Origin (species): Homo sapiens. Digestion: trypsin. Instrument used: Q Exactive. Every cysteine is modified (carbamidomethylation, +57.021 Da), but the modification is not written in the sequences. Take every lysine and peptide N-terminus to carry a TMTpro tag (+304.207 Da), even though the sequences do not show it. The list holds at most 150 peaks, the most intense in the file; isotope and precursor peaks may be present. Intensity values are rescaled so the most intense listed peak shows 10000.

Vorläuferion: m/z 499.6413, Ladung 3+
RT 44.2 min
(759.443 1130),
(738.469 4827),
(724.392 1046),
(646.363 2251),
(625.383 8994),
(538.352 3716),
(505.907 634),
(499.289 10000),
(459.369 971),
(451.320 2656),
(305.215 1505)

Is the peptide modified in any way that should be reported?
Nope.

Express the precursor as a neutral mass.
1495.902 Da, the result of (m/z minus 1.00728) times 3.

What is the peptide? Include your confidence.
GHFLLSSK (99%)

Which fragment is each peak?
305.22 -> intact tag; 451.32 -> y1+; 538.35 -> y2+; 625.38 -> y3+; 646.36 -> b3+; 738.47 -> y4+; 759.44 -> b4+

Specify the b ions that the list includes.
b3 and b4.

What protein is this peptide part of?
E3 ubiquitin-protein ligase TRIM21 (TRIM21, P19474), residues 367 to 374.